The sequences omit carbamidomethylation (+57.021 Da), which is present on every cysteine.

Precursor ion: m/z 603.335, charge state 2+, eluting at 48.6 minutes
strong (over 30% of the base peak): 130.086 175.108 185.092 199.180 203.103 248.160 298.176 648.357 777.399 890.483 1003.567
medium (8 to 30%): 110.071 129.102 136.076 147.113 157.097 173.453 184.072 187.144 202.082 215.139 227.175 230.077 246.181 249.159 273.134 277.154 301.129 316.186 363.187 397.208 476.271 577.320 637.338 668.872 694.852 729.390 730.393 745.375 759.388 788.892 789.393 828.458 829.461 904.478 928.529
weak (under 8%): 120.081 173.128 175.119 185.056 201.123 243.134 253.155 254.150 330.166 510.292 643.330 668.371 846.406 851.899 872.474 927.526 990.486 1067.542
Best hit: TTLLEATIDTK
Est. probability: 99%
Alternatives: -
Elemental formula: C52H92N12O20; Theoretical neutral mass: 1204.6551 Da; Matched intensity: 69%; Cleavages seen: 9 of 10; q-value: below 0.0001; Source protein: NiFe hydrogenase nickel incorporation protein HypB (hypB, A0AA86AM06); Position in protein: 111-121; Taxon: Sulfurospirillum multivorans; Measured neutral mass: 1204.655 Da; Stretches of unproven order: none
Assigned peaks: {"129.10": "y1-H2O", "130.09": "y1-NH3", "147.11": "y1", "175.11": "a2", "185.09": "b2-H2O", "187.14": "internal TL-CO", "199.18": "internal LL-CO", "203.10": "b2", "215.14": "internal TL", "227.18": "internal LL", "243.13": "internal LE", "248.16": "y2", "298.18": "b3-H2O", "316.19": "b3", "330.17": "internal TID", "363.19": "y3", "476.27": "y4", "577.32": "y5", "648.36": "y6", "730.39": "b7", "759.39": "y7-H2O", "777.40": "y7", "872.47": "y8-H2O", "890.48": "y8", "1003.57": "y9"}

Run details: Species in the dataset: Sulfurospirillum multivorans and Sulfurospirillum cavolei NBRC 109482. Digestion was done with trypsin. Fragmentation: HCD; instrument: Orbitrap Fusion.